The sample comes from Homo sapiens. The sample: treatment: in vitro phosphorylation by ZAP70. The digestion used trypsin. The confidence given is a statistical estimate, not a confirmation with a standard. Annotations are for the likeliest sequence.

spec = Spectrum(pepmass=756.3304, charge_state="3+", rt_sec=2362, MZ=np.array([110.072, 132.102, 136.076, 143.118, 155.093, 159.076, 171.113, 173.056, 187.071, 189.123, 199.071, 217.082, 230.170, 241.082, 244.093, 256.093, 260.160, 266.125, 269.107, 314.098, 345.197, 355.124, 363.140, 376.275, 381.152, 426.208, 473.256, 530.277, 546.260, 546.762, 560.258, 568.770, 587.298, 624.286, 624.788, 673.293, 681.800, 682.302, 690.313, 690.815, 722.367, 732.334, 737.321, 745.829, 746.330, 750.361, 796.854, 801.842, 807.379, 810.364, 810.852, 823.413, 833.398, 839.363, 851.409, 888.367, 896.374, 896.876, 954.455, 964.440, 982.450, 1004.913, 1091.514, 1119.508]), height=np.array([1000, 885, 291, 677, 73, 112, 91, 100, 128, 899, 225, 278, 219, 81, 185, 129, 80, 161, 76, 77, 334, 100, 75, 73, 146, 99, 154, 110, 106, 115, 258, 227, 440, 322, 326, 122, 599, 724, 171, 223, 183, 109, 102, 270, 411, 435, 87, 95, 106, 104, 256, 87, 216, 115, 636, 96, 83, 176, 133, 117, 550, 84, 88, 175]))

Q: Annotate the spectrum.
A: 132.102 is y1 +L; 189.123 is y2 +G; 260.160 is y3 +A; 345.197 is b1 +(+229.16)-D; 473.256 is b2 +Q; 530.277 is b3 +G; 587.298 is b4 +G; 750.361 is b5 +Y; 851.409 is b6 +T; 982.450 is b7 +M; 1119.508 is b8 +H; 560.258 is b8^2; 624.286 is b9^2 +Q; 681.800 is b10^2 +D; 745.829 is b11^2 +Q; 896.374 is b14^2 +EGD; 171.113 is y2-18; 833.398 is b6-18; 964.440 is b7-18; 673.293 is b10-17^2; 737.321 is b11-17^2; 801.842 is b12-17^2; 722.367 is a5; 823.413 is a6; 954.455 is a7; 1091.514 is a8; 159.076 is EG-28 internal; 173.056 is GD internal; 187.071 is EG internal; 199.071 is DT-18 internal; 217.082 is DT internal; 244.093 is QD internal; 266.125 is HQ internal; 269.107 is MH internal; 381.152 is HQD internal; 110.072 is immonium H; 136.076 is immonium Y; 230.170 is intact tag; 624.788 is b9^2+i; 682.302 is b10^2+i; 746.330 is b11^2+i; 896.876 is b14^2+i

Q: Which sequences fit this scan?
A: (+229.16)-DQGGYTMHQDQEGDTDAGL
Estimated probability: 99%

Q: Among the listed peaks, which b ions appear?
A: b1, b2, b3, b4, b5, b6, b7, b8, b9, b10, b11 and b14.